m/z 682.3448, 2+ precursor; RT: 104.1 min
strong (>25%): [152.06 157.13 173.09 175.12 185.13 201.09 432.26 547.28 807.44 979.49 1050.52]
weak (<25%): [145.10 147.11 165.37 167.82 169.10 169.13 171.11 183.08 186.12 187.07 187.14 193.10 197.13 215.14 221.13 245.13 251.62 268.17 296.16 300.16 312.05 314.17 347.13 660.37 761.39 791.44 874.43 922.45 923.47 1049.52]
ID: EAIAGN[Deamidated]FLDGLSR (firm, 99%)
Modified residues: deamidation on N6 | Molecular formula: C59H94N16O21 | Calculated mass: 1362.6779 Da | Error: -2.1 ppm | Intensity explained: 62% | Bond coverage: 9 of 12
Assigned peaks:
y1: 175.12
y4: 432.26
y5: 547.28
y6: 660.37
y7: 807.44
y8: 922.45
y9: 979.49
y10: 1050.52
b2: 201.09
b3: 314.17
y2-NH3: 245.13
b2-H2O: 183.08
b3-H2O: 296.16
a2: 173.09
internal AI-CO: 157.13
internal GL: 171.11
internal AI: 185.13

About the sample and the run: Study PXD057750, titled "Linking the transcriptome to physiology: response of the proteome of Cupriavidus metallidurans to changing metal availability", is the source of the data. The sample was prepared from Cupriavidus metallidurans CH34. Cleavage enzyme: trypsin. Recorded with HCD fragmentation (instrument: Orbitrap Exploris 480).